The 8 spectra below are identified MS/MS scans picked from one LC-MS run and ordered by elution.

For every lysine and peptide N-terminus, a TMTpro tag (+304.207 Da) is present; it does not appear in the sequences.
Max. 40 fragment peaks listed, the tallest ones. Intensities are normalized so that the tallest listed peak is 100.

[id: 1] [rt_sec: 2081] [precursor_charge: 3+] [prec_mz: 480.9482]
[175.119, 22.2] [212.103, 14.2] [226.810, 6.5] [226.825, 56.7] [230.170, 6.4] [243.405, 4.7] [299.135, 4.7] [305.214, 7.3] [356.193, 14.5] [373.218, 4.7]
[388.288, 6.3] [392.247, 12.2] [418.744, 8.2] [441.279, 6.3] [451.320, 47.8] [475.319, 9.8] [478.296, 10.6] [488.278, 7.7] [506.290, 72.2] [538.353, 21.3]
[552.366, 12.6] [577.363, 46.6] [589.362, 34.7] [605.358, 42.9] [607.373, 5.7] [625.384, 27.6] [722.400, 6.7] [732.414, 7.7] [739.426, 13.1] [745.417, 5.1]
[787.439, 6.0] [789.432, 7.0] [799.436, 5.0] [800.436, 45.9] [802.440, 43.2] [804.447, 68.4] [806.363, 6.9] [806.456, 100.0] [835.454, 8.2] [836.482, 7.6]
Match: SNVPNSSK
Confidence in the match: 99%
Ions assigned: 299.14 is PNS internal, 305.21 is cleaved tag, 392.25 is b1, 418.74 is y5^2+, 451.32 is y1, 478.30 is a2, 488.28 is b2-H2O, 506.29 is b2, 538.35 is y2, 577.36 is a3, 605.36 is b3, 607.37 is y3-H2O, 625.38 is y3, 722.40 is y4-NH3, 739.43 is y4, 836.48 is y5

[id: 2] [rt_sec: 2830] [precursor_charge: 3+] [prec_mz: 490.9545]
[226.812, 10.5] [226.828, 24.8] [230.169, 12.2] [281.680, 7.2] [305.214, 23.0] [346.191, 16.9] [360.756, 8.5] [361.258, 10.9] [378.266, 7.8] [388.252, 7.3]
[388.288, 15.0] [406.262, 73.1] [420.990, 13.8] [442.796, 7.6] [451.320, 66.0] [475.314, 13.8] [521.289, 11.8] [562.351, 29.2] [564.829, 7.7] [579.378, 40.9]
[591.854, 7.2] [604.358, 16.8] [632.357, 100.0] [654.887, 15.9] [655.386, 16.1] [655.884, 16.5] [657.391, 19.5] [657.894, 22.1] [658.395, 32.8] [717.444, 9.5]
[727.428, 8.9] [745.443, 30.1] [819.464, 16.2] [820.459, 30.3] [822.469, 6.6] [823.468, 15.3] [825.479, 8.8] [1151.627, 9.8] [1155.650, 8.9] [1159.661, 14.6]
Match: TPELM[+15.9949]QK
Confidence in the match: 99%
Ions assigned: 281.68 is y2-NH3^2+, 305.21 is cleaved tag, 378.27 is a1, 406.26 is b1, 451.32 is y1, 475.31 is a2, 562.35 is y2-NH3, 579.38 is y2, 604.36 is a3, 632.36 is b3, 717.44 is a4, 727.43 is b4-H2O, 745.44 is b4, 822.47 is y4-NH3

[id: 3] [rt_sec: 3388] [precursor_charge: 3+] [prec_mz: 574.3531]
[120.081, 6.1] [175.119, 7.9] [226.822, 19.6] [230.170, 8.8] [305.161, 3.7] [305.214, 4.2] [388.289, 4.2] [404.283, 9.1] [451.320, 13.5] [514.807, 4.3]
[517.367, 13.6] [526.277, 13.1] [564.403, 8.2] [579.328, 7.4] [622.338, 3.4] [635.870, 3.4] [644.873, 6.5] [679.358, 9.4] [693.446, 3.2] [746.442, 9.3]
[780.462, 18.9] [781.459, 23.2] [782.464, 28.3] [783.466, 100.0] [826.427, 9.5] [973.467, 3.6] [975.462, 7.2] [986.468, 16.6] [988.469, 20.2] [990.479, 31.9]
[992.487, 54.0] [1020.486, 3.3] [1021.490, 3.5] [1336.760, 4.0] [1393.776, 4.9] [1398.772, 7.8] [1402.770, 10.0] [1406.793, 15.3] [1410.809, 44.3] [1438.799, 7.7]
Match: VLPREEELK
Confidence in the match: 90%
Ions assigned: 305.21 is cleaved tag, 404.28 is b1, 451.32 is y1, 514.81 is b6^2+, 517.37 is b2, 564.40 is y2, 579.33 is b7^2+, 635.87 is b8^2+, 693.45 is y3
Likely interfering peptide: TSEGFFR, 2+, precursor 574.31. Ions: 175.12 is y1, 526.28 is y4, 622.34 is b3, 679.36 is b4, 826.43 is b5

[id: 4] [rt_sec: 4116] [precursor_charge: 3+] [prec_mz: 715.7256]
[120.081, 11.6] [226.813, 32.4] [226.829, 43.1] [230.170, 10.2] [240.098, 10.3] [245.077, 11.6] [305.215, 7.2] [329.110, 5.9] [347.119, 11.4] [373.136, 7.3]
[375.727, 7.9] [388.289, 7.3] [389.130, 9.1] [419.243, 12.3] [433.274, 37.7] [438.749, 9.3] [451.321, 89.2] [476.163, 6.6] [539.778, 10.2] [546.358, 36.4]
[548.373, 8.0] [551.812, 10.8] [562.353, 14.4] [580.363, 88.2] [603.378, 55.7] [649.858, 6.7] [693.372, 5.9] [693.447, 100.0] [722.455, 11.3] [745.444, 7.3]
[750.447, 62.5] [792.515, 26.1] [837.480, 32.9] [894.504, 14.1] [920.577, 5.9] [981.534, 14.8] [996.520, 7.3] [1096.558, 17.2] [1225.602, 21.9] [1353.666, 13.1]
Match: QLGFSGSDEQVLEK
Confidence in the match: 99%
Ions assigned: 120.08 is F immonium, 245.08 is DE internal, 305.22 is cleaved tag, 347.12 is SGSD internal, 373.14 is DEQ internal, 389.13 is GSDE internal, 433.27 is b1, 451.32 is y1, 546.36 is b2, 562.35 is y2-H2O, 580.36 is y2, 603.38 is b3, 693.45 is y3, 722.46 is a4, 750.45 is b4, 792.52 is y4, 837.48 is b5, 894.50 is b6, 920.58 is y5, 981.53 is b7, 1096.56 is b8, 1225.60 is b9, 1353.67 is b10

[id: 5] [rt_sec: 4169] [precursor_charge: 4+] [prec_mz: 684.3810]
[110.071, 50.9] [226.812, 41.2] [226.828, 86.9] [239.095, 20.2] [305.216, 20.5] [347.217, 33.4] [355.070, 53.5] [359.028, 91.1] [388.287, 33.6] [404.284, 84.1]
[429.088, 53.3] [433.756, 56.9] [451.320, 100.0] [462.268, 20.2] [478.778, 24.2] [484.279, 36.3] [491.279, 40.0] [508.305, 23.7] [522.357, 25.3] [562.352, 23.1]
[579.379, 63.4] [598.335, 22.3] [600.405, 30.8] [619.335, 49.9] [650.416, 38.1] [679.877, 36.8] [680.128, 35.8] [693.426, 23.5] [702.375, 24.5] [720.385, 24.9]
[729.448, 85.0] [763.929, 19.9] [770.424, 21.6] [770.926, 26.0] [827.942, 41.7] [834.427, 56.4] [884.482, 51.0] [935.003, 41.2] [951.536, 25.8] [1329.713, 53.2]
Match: VPVEHTLDAVNIADRYDAK
Confidence in the match: 99%
Ions assigned: 110.07 is H immonium, 305.22 is cleaved tag, 404.28 is b1, 433.76 is b5^2+, 451.32 is y1, 478.78 is y5^2+, 484.28 is b6^2+, 522.36 is y2, 598.34 is b8^2+, 600.41 is b3, 679.88 is precursor-H2O^4+, 680.13 is precursor-NH3^4+, 729.45 is b4, 770.42 is y11^2+, 770.93 is y11^2+ iso1, 827.94 is y12^2+, 884.48 is y13^2+, 935.00 is y14^2+

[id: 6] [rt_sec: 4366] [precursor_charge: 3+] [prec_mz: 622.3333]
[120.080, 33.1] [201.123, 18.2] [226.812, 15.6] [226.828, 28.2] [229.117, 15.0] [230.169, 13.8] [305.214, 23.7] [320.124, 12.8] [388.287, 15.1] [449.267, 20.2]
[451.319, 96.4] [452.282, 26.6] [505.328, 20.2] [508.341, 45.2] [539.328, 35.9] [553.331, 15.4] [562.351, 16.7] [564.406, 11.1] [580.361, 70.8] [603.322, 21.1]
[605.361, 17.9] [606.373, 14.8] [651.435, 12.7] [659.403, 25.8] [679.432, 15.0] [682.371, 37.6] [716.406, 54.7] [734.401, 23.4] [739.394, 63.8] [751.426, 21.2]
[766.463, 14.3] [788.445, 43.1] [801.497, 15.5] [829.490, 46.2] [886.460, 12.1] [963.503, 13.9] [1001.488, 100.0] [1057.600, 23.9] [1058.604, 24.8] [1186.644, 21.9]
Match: FTEGFDIENGK
Confidence in the match: 99%
Ions assigned: 120.08 is F immonium, 201.12 is DI-CO internal, 229.12 is DI internal, 305.21 is cleaved tag, 320.12 is GFD internal, 451.32 is y1, 452.28 is b1, 508.34 is y2, 553.33 is b2, 605.36 is y3-NH3, 682.37 is b3, 734.40 is y4-NH3, 739.39 is b4, 751.43 is y4, 886.46 is b5, 1001.49 is b6

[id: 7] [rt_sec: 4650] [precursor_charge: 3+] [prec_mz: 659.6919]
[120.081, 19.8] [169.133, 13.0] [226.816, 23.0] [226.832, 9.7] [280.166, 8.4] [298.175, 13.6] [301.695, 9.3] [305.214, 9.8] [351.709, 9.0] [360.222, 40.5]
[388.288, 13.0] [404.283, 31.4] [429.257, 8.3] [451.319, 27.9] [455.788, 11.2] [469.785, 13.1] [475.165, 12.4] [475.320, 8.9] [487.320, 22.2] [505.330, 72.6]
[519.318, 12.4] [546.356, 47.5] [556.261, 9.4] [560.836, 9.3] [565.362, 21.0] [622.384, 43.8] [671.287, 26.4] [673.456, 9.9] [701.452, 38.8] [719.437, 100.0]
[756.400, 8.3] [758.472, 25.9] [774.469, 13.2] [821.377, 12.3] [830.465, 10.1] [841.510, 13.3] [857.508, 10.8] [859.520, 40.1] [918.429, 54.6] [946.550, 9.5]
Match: GLAIDTALPSGEEFPR
Confidence in the match: 90%
Ions assigned: 120.08 is F immonium, 305.21 is cleaved tag, 475.32 is b2, 546.36 is b3, 774.47 is b5, 821.38 is y7, 857.51 is b6-H2O, 918.43 is y8, 946.55 is b7
Likely interfering peptide: VTPVGTPVTEEDFLQPGNK, 4+, precursor 659.87. Ions: 451.32 is y1, 505.33 is b2, 565.36 is y2, 622.38 is y3, 701.45 is b4, 719.44 is y4, 758.47 is b5, 859.52 is b6

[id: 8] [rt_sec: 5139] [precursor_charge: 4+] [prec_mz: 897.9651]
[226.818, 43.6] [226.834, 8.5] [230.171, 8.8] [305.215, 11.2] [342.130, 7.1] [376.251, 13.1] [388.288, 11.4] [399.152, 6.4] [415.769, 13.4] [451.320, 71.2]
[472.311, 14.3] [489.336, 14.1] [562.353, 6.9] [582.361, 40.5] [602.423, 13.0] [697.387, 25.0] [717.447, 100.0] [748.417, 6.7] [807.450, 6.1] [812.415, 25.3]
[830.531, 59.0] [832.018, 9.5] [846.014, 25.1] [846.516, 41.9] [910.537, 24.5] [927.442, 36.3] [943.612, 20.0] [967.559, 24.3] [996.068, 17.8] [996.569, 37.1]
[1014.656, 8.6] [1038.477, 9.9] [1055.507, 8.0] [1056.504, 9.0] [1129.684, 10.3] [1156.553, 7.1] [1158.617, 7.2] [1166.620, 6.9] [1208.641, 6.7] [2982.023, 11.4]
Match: ALLDILADEKENGPEDTTQDDDMK
Confidence in the match: 99%
Ions assigned: 305.22 is cleaved tag, 342.13 is PED internal, 376.25 is b1, 399.15 is GPED internal, 451.32 is y1, 489.34 is b2, 562.35 is EK internal, 582.36 is y2, 602.42 is b3, 697.39 is y3, 717.45 is b4, 748.42 is ADEK internal, 812.42 is y4, 830.53 is b5, 846.01 is b10^2+, 846.52 is b10^2+ iso1, 910.54 is b11^2+, 927.44 is y5, 943.61 is b6, 967.56 is b12^2+, 996.07 is b13^2+, 996.57 is b13^2+ iso1, 1014.66 is b7, 1038.48 is y6-NH3, 1055.51 is y6, 1056.50 is y6 iso1, 1129.68 is b8, 1156.55 is y7, 1166.62 is b16^2+, 1208.64 is b17-NH3^2+

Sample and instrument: For digestion, trypsin was used. Measurements were performed with Orbitrap Fusion Lumos as the instrument.